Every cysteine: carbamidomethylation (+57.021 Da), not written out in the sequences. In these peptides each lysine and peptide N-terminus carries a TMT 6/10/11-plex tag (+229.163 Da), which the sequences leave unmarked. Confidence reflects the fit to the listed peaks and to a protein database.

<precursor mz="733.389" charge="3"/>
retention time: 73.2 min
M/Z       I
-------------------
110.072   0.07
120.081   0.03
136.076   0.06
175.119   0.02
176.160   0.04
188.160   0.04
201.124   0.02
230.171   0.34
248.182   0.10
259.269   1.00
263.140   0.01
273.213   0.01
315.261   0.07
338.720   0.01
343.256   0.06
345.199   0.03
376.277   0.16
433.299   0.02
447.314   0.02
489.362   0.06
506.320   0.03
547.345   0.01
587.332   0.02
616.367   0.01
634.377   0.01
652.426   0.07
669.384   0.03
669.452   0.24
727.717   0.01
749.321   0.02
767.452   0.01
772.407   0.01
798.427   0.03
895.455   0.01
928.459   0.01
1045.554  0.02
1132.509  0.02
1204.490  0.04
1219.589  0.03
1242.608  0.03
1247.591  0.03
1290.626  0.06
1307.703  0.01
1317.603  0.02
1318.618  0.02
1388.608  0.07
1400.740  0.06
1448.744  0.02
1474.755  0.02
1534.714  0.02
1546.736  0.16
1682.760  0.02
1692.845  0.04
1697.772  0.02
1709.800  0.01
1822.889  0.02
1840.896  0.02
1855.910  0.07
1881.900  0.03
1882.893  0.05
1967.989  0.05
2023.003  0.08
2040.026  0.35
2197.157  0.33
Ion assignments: nothing assigned
Candidates, best first: unassigned

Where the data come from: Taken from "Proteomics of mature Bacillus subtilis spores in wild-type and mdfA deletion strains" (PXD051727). Organism(s): Bacillus subtilis PY79. Conditions of this sample: strain: PY79; material: mature spores; extract: high pH reversed-phase peptide fraction; fraction: 4. The sample was digested using trypsin. Measured on Orbitrap Fusion.